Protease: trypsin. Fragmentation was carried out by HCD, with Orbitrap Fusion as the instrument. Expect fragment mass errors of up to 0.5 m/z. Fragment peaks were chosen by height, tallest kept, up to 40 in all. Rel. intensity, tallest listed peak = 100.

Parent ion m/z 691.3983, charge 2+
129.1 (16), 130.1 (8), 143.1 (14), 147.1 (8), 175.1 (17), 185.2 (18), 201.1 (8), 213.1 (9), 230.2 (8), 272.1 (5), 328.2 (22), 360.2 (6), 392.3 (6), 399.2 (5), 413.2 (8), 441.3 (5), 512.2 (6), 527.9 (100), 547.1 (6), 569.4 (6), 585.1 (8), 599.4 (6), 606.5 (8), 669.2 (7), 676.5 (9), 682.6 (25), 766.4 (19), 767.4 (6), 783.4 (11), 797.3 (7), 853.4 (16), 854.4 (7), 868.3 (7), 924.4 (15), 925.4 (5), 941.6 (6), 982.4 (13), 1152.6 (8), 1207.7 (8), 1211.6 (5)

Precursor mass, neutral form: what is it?
In daltons, 1380.782, from (m/z − 1.00728) × 2.

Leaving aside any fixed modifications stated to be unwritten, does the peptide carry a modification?
No reportable modification.

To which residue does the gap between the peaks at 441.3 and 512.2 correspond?
The distance between the peaks is 70.9, which fits the residue mass of alanine (A), 71.0.

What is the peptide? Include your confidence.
{"VLDLASPIGRGQR": "secure, 99%"}

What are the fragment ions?
175.1 -> y1+ | 185.2 -> a2+ | 213.1 -> b2+ | 328.2 -> b3+ | 360.2 -> y3+ | 392.3 -> y7++ | 413.2 -> a4+ | 441.3 -> b4+ | 512.2 -> b5+ | 527.9 -> y10++ | 599.4 -> b6+ | 682.6 -> precursor-H2O++ | 766.4 -> y7-NH3+ | 767.4 -> y7-NH3+ M+1 | 783.4 -> y7+ | 853.4 -> y8-NH3+ | 854.4 -> y8-NH3+ M+1 | 924.4 -> y9-NH3+ | 925.4 -> y9-NH3+ M+1 | 941.6 -> y9+ | 1152.6 -> y11-NH3+ | 1207.7 -> b12+

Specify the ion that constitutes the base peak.
m/z: 527.9 | Ion: y10++ | Description: the last 10 residues (LASPIGRGQR), charge 2+